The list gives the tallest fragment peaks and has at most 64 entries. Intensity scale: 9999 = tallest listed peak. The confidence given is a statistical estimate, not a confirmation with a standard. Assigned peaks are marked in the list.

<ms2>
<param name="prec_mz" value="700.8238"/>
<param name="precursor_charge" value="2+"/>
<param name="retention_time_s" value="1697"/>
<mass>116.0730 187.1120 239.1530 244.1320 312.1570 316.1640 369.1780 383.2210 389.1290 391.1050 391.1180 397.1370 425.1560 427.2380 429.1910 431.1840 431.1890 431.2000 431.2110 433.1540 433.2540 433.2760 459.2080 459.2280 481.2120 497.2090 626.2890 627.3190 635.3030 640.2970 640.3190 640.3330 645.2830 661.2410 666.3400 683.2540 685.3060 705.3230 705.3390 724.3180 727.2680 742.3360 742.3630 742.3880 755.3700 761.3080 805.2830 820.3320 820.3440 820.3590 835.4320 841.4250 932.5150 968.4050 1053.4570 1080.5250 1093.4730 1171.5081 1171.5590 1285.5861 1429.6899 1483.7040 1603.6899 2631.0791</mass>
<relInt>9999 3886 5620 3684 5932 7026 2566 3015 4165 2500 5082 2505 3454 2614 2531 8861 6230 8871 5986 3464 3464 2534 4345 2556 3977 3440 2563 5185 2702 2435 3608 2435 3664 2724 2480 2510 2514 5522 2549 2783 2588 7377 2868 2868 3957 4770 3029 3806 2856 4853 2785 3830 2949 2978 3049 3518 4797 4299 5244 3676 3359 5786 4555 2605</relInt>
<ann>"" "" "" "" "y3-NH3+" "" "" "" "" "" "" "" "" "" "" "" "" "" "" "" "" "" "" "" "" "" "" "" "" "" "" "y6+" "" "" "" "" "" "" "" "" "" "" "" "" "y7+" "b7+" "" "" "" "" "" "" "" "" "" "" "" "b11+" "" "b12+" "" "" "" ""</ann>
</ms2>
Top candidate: DTNPFADPVDVNP
Confidence in the match: probable
Modifications: none; Calculated mass: 1399.6256 Da; Error: +5.3 ppm; Explained intensity: 10%; From protein: Secretory carrier-associated membrane protein 2 (SCAMP2, O15127); Location: 5-17; Taxon: Homo sapiens

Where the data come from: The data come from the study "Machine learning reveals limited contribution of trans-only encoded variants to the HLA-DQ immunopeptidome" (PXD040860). The specimen is from Homo sapiens. Sample details: run type: fraction series; strain: IHW09084; material: HLA-homozygous B lymphoblastoid cells; medium: RPMI with 15% fetal bovine serum and sodium pyruvate; extract: HLA-DQ-bound peptides (SPVL3 antibody affinity eluate); fraction: RP-HPLC fraction 22. Take into account that no protease digestion was applied to these peptides. The peptides were measured on TripleTOF 5600.